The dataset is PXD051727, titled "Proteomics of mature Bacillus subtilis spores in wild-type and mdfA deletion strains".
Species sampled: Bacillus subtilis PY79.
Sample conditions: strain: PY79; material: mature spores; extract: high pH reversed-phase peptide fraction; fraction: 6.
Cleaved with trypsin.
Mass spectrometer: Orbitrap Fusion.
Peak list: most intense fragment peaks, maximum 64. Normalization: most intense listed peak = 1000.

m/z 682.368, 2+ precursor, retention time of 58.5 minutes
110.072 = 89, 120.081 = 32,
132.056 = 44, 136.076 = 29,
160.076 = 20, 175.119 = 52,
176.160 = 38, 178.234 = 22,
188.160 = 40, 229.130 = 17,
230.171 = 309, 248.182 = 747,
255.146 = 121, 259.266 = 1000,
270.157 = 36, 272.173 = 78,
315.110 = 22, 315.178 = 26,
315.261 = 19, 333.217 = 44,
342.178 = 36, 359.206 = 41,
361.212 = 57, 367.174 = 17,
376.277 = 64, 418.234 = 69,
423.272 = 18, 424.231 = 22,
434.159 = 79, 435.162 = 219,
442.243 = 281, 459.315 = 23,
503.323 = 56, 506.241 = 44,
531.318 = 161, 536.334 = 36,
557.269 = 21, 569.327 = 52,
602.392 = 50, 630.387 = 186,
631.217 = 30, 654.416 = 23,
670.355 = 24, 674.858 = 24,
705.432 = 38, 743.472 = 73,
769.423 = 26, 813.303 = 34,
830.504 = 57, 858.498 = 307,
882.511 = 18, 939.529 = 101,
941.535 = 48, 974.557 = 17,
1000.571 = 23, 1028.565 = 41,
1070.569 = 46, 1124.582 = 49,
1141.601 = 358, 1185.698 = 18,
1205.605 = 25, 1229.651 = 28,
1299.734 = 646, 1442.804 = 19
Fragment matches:
175.119  y1
230.171  intact tag
255.146  y2-NH3
272.173  y2
333.217  a1
342.178  y3-NH3
359.206  y3
361.212  b1
418.234  b2
442.243  y4-CH4SO
503.323  a3
506.241  y4
531.318  b3
557.269  y5-CH4SO
602.392  a4
630.387  b4
670.355  y6-CH4SO
743.472  b5
769.423  y7-CH4SO
830.504  a6
858.498  b6
882.511  y8-CH4SO
939.529  y9-CH4SO
941.535  b7-CH4SO
1028.565  b8-CH4SO
Proposed peptide: [+229.1629]-MGLVLDM[+15.9949]SPR (0.99)
Modifications: a TMT 6/10/11-plex tag on the N-terminus and oxidation on M7 | Explained intensity: 36% | Backbone bonds with an ion: 9 of 9 | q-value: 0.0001 | Protein match: DNA-directed RNA polymerase subunit beta' (rpoC, P37871) | Organism: Bacillus subtilis | Neutral mass: 1362.721 Da | Order not shown by the fragments: none